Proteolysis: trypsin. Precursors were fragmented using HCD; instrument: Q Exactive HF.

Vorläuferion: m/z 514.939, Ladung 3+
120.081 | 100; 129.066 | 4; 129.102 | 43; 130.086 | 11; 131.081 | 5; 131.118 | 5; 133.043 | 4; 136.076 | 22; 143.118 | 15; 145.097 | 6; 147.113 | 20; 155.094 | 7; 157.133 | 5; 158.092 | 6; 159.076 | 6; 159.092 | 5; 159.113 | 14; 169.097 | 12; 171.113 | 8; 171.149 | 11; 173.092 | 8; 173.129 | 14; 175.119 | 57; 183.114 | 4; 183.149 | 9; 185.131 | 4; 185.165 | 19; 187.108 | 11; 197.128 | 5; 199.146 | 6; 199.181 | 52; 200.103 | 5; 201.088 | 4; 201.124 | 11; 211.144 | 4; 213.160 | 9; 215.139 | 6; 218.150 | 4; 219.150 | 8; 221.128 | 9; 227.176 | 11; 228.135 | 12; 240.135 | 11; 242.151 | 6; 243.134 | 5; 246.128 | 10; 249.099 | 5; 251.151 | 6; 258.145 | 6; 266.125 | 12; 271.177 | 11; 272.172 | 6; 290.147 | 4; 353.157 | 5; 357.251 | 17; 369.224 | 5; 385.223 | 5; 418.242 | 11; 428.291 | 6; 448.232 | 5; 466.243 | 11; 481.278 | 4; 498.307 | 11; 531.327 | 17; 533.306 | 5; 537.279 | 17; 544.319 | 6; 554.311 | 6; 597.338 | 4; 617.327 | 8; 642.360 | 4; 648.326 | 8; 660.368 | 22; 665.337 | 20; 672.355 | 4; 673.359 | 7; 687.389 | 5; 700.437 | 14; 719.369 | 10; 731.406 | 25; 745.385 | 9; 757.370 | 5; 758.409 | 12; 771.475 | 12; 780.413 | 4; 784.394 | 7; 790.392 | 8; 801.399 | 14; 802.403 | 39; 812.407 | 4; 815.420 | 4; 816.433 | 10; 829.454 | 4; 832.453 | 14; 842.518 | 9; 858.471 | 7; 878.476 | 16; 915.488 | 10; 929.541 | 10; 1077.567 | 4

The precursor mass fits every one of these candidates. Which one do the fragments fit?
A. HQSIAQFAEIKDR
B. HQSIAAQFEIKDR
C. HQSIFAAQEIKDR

Choice A, HQSIAQFAEIKDR. Count of matched b and y ions: 14 for A, 10 for B and 9 for C.

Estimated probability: 99%
Identified fragments:
175.119,y1
290.147,y2
418.242,y3
531.327,y4
660.368,y5
731.406,y6
878.476,y7
1077.567,y9
266.125,b2
353.157,b3
466.243,b4
537.279,b5
665.337,b6
812.407,b7
158.092,y1-NH3
642.360,y5-H2O
249.099,b2-NH3
448.232,b4-H2O
120.081,imm F